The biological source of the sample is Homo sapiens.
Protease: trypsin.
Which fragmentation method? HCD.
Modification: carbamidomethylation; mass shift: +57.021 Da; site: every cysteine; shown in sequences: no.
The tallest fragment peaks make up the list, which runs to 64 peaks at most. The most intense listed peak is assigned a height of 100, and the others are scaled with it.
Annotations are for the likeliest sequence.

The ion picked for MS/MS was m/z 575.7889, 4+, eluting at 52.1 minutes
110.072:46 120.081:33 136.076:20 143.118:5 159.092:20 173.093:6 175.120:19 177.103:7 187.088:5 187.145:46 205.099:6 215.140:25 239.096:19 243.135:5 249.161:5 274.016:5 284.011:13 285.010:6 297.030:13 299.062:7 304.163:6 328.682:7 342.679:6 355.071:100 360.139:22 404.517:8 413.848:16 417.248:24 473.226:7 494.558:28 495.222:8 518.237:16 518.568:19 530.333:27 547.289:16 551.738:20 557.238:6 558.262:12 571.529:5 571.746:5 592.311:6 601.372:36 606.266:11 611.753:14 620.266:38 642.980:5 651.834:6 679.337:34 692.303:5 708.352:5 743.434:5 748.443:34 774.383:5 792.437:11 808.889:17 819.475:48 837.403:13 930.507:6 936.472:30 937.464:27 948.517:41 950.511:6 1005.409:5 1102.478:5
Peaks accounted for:
* 175.12 = y(1)
* 304.16 = y(2)
* 417.25 = y(3)
* 530.33 = y(4)
* 601.37 = y(5)
* 748.44 = y(6)
* 819.48 = y(7)
* 948.52 = y(8)
* 1102.48 = b(10)
* 551.74 = b(10)²⁺
* 620.27 = b(11)²⁺
* 413.85 = b(11)³⁺
* 494.56 = b(13)³⁺
* 518.24 = b(14)³⁺
* 930.51 = y(8)-H2O
* 571.53 = p-NH3⁴⁺
* 173.09 = AT internal
* 215.14 = LE-CO internal
* 243.14 = LE internal
* 110.07 = Imm-H
* 120.08 = Imm-F
* 136.08 = Imm-Y
* 518.57 = b(14)³⁺+i
Call: [Acetyl]-GLYATHACGEHLEAFALLER 0.99
Intensity explained: 48%
Measured neutral mass: 2299.126 Da
Residues the ladder does not order: G1-E10